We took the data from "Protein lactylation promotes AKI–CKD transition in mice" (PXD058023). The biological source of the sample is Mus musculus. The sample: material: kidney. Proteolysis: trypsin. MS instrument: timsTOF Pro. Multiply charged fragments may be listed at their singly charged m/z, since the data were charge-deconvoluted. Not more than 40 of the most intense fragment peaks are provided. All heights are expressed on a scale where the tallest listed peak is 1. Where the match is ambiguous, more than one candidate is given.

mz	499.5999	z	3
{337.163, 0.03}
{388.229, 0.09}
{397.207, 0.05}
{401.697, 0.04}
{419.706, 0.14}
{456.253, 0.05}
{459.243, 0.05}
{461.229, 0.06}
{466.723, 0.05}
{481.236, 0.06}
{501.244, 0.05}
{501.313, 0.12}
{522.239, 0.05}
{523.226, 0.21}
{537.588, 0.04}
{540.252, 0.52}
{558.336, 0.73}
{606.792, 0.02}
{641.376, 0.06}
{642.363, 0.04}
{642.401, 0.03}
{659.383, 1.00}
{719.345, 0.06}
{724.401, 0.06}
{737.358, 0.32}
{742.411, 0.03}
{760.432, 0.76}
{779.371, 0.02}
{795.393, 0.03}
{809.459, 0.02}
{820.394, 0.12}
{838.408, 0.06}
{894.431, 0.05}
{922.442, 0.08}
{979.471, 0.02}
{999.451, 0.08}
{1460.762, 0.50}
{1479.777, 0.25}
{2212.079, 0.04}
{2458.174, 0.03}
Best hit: HAQGEK[hydroxyisobutyryl]TTGINVR
Probability correct: 90%
Molecular formula: C62H105N21O22
Precursor error: +2.4 ppm
Explained intensity: 63%
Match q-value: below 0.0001
Protein match: T-complex protein 1 subunit delta (Cct4, P80315)
Protein positions: 484-496
Interpreted peaks:
{337.163, 0.03} "b3"
{388.229, 0.09} "y3"
{397.207, 0.05} "?"
{401.697, 0.04} "?"
{419.706, 0.14} "b7^2"
{456.253, 0.05} "?"
{459.243, 0.05} "?"
{461.229, 0.06} "b8-18^2"
{466.723, 0.05} "?"
{481.236, 0.06} "?"
{501.244, 0.05} "?"
{501.313, 0.12} "y4"
{522.239, 0.05} "?"
{523.226, 0.21} "b5"
{537.588, 0.04} "?"
{540.252, 0.52} "?"
{558.336, 0.73} "y5"
{606.792, 0.02} "?"
{641.376, 0.06} "y6-18"
{642.363, 0.04} "y6-17"
{642.401, 0.03} "?"
{659.383, 1.00} "y6"
{719.345, 0.06} "b6-18"
{724.401, 0.06} "?"
{737.358, 0.32} "b6"
{742.411, 0.03} "?"
{760.432, 0.76} "y7"
{779.371, 0.02} "?"
{795.393, 0.03} "?"
{809.459, 0.02} "?"
{820.394, 0.12} "b7-18"
{838.408, 0.06} "b7"
{894.431, 0.05} "?"
{922.442, 0.08} "?"
{979.471, 0.02} "?"
{999.451, 0.08} "?"
{1460.762, 0.50} "?"
{1479.777, 0.25} "?"
{2212.079, 0.04} "?"
{2458.174, 0.03} "?"